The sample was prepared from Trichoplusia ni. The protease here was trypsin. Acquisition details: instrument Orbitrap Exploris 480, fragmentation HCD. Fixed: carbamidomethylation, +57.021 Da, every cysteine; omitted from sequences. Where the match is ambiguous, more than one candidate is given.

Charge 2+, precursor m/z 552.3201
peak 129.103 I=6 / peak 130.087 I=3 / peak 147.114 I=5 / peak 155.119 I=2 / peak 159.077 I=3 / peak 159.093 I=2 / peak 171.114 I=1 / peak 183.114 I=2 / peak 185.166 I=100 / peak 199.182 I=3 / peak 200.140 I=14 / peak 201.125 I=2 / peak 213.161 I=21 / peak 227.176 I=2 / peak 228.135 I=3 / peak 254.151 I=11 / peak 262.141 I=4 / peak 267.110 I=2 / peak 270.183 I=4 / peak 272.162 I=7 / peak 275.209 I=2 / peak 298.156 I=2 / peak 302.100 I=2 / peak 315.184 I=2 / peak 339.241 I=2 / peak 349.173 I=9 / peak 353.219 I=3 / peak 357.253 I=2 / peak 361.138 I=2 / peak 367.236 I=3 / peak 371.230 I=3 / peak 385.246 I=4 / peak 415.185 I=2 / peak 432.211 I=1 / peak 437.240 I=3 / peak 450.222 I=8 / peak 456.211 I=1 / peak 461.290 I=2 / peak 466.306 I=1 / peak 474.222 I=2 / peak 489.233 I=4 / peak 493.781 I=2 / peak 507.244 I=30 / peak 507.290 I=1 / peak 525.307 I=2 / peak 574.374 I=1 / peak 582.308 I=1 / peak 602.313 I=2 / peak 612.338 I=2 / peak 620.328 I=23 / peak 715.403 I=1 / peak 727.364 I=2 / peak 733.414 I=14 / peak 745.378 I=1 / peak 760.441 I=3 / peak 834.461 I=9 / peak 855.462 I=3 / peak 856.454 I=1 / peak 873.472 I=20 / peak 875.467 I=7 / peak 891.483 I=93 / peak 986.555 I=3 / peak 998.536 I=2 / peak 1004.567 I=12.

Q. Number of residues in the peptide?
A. Length: 11 residues.

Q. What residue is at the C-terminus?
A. Lysine, symbol K.

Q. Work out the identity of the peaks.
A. 147.114 y1 +K | 262.141 y2 +D | 349.173 y3 +S | 450.222 y4 +T | 507.244 y5 +G | 620.328 y6 +L | 733.414 y7 +L | 834.461 y8 +T | 891.483 y9 +G | 1004.567 y10 +I | 213.161 b2 +VI | 270.183 b3 +G | 371.230 b4 +T | 129.103 y1-H2O | 130.087 y1-NH3 | 432.211 y4-H2O | 489.233 y5-H2O | 602.313 y6-H2O | 715.403 y7-H2O | 873.472 y9-H2O | 437.240 y9-H2O++ | 986.555 y10-H2O | 493.781 y10-H2O++ | 353.219 b4-H2O | 466.306 b5-H2O | 185.166 a2 | 159.077 int(GT) | 171.114 int(IG) | 199.182 int(LL-CO) | 227.176 int(LL) | 254.151 int(IGT-H2O) | 272.162 int(IGT) | 361.138 int(GTSD) | 385.246 int(IGTL)

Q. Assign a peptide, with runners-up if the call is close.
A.
- VIGTLLGTSDK (almost certain, 99%)

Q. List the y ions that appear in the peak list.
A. y1, y2, y3, y4, y5, y6, y7, y8, y9 and y10.

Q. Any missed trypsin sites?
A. None.